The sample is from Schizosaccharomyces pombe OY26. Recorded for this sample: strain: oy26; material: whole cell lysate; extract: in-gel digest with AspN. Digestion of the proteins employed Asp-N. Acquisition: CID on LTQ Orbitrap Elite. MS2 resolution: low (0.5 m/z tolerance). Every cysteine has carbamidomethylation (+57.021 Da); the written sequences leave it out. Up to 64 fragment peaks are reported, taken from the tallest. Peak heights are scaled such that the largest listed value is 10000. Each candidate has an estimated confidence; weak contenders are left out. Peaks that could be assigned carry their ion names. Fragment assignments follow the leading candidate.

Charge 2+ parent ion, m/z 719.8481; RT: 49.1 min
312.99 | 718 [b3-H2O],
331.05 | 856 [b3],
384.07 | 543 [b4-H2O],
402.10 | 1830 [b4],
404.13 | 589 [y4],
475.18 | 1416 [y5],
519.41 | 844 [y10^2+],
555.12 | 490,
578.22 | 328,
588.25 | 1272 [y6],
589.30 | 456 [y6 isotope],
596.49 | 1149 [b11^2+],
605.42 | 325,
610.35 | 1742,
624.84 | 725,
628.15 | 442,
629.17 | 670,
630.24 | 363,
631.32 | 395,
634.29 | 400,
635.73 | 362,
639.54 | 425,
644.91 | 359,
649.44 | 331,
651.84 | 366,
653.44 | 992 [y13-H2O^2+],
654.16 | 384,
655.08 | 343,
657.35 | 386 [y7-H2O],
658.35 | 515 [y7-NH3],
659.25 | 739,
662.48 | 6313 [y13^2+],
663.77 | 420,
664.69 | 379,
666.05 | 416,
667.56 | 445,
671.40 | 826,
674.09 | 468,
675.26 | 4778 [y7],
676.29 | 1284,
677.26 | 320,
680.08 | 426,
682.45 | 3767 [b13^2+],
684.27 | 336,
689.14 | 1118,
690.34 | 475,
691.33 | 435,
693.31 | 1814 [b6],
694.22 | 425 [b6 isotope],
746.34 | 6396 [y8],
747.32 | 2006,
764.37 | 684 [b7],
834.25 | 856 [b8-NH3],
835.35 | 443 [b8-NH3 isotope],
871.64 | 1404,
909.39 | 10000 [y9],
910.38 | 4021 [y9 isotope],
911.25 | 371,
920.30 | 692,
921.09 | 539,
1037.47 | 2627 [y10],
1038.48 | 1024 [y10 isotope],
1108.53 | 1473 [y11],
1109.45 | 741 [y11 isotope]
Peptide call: DSQAKYASLARGDG (0.99)
Molecular formula: C59H95N19O23
Calculated mass: 1437.6848 Da
Intensity explained: 73%
Backbone bonds with an ion: 11 of 13
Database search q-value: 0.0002
Measured neutral mass: 1437.682 Da